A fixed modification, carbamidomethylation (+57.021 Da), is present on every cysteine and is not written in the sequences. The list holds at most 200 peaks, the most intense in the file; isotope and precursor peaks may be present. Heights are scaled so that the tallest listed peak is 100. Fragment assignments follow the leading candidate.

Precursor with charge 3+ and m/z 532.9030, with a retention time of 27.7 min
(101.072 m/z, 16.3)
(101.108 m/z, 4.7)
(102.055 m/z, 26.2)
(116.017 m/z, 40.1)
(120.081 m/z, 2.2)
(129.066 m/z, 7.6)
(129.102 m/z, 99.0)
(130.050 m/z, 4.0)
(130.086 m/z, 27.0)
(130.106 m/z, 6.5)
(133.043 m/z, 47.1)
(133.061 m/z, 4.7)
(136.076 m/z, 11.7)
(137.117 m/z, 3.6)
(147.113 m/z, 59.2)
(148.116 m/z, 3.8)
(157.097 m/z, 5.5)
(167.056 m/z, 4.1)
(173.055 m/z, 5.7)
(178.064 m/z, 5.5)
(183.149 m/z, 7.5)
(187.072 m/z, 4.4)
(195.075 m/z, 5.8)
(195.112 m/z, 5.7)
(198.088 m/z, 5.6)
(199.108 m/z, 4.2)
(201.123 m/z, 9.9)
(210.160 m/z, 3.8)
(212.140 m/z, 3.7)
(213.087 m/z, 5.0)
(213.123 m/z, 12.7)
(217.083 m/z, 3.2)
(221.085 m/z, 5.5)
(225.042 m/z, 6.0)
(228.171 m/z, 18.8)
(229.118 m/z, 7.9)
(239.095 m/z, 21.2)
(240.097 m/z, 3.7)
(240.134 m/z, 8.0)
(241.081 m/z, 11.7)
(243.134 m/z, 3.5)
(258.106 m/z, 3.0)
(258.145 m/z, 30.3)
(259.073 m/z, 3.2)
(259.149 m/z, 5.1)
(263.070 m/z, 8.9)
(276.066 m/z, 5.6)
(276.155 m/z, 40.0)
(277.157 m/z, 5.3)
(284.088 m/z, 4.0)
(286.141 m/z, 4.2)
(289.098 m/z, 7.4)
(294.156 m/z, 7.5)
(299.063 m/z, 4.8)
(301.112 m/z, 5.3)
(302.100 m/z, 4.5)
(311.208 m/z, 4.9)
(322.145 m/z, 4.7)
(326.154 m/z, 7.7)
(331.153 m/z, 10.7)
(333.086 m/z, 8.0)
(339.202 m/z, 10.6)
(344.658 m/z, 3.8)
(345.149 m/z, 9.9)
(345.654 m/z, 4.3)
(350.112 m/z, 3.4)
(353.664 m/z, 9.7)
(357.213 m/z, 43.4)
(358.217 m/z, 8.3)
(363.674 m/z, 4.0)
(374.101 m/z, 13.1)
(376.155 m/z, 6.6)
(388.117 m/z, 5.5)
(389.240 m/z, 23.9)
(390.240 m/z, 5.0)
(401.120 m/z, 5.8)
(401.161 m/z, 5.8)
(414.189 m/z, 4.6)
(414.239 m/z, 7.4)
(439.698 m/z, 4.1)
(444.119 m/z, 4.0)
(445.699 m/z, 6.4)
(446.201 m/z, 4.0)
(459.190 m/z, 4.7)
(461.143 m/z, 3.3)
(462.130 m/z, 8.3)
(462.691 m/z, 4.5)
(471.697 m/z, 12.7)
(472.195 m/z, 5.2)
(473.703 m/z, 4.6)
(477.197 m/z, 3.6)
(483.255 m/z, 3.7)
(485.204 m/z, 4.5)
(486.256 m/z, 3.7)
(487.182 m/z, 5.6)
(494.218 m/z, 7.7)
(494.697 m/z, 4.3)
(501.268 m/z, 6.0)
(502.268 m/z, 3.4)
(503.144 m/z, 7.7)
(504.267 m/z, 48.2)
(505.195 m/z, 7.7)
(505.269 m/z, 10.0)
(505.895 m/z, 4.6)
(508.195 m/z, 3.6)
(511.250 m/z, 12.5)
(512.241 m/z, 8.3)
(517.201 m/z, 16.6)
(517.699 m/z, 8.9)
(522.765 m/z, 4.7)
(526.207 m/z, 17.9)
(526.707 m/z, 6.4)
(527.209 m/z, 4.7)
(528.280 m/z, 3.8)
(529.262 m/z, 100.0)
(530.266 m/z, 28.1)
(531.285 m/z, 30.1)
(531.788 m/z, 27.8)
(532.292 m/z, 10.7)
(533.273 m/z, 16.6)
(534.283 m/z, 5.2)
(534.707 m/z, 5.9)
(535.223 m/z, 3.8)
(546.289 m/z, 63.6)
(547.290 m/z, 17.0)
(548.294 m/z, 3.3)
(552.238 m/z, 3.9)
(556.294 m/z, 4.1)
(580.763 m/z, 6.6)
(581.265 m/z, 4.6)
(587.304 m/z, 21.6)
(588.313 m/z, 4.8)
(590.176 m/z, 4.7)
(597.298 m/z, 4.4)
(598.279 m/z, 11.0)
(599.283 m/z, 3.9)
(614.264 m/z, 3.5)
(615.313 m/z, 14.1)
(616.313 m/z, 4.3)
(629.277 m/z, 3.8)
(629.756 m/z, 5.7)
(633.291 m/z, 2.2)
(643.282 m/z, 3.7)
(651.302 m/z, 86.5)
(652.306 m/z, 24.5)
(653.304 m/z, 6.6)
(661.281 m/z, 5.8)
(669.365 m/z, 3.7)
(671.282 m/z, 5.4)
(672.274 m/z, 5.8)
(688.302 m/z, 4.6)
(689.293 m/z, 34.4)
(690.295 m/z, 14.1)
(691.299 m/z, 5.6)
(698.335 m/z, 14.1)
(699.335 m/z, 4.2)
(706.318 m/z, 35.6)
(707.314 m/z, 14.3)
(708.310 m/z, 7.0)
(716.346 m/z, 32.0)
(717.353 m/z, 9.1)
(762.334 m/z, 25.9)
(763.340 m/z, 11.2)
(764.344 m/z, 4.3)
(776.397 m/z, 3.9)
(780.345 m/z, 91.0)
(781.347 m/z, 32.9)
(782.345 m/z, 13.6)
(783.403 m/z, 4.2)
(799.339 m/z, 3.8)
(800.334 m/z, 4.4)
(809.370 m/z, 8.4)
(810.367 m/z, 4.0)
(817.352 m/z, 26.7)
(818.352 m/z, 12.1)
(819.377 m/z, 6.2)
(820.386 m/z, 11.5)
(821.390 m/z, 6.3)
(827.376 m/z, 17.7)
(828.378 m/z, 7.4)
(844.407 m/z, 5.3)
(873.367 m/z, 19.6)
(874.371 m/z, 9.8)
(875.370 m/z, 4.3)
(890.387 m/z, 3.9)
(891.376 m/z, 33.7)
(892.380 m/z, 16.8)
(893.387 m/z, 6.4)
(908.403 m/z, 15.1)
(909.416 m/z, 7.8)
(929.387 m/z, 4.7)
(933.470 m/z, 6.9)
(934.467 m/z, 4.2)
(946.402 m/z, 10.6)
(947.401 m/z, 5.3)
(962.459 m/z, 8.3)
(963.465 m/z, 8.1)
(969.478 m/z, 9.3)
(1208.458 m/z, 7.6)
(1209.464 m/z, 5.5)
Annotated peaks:
- Q immonium, 101.07
- a1, 101.11
- E immonium, 102.06
- y1-18, 129.10
- y1-17, 130.09
- y1-18 isotope, 130.11
- C(cam) immonium, 133.04
- y1, 147.11
- y1 isotope, 148.12
- GD internal, 173.06
- EG internal, 187.07
- b4-17^2, 199.11
- VE-28 internal, 201.12
- b2-18, 210.16
- b2, 228.17
- VE internal, 229.12
- QE-18 internal, 240.10
- LE internal, 243.13
- QE internal, 258.11
- y2-18, 258.15
- y2-18 isotope, 259.15
- M[Oxidation]D internal, 263.07
- DC internal, 276.07
- y2, 276.16
- y2 isotope, 277.16
- EGD-18 internal, 284.09
- VEG internal, 286.14
- CQ internal, 289.10
- y5-64^2, 294.16
- EGD internal, 302.10
- y5^2, 326.15
- GDC internal, 333.09
- b3-18, 339.20
- b6^2, 345.15
- b6^2 isotope, 345.65
- b3, 357.21
- b3 isotope, 358.22
- M[Oxidation]DL internal, 376.16
- y3, 389.24
- y3 isotope, 390.24
- b4, 414.24
- y7-18^2, 445.70
- y7-18^2 isotope, 446.20
- GDCQ internal, 461.14
- EGDC internal, 462.13
- b8^2, 473.70
- y4-18, 486.26
- a5, 501.27
- a5 isotope, 502.27
- y4, 504.27
- EM[Oxidation]DL internal, 505.20
- y4 isotope, 505.27
- b5-18, 511.25
- y8-17^2, 526.21
- y8-17^2 isotope, 526.71
- y8-17^2 2nd isotope, 527.21
- b5, 529.26
- b5 isotope, 530.27
- y5-64, 587.30
- y5-64 isotope, 588.31
- y5-18, 633.29
- y5, 651.30
- y5 isotope, 652.31
- y5 2nd isotope, 653.30
- b6-18, 671.28
- b6, 689.29
- b6 isotope, 690.30
- b6 2nd isotope, 691.30
- y6-64, 716.35
- y6-64 isotope, 717.35
- y6-18, 762.33
- y6-18 isotope, 763.34
- y6-18 2nd isotope, 764.34
- y6, 780.35
- y6 isotope, 781.35
- y6 2nd isotope, 782.35
- b7-18, 799.34
- b7, 817.35
- b7 isotope, 818.35
- y7-64, 844.41
- y7-18, 890.39
- y7-17, 891.38
- y7-17 isotope, 892.38
- y7-17 2nd isotope, 893.39
- y7, 908.40
- b8, 946.40
- b8 isotope, 947.40
- b10, 1208.46
- b10 isotope, 1209.46
ID: KVEGDCQEM[Oxidation]DLEK
Probability correct: 99%
Modified residues: oxidation on M9 | Formula: C63H105N17O27S2 | Explained intensity: 62% | Backbone bonds with an ion: 11 of 12 | Protein: P antigen family member 4 (PAGE4, O60829) | Observed mass: 1595.687 Da | Order taken from the database: K1-V2

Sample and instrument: Sample source (organism): Homo sapiens. The sample: material: prostate tissue, FFPE radical prostatectomy; extract: whole cell protein extract, FASP digest; method: super-SILAC spike-in, SAX fractionation, Q Exactive. enzyme=trypsin. Fragmentation type: HCD.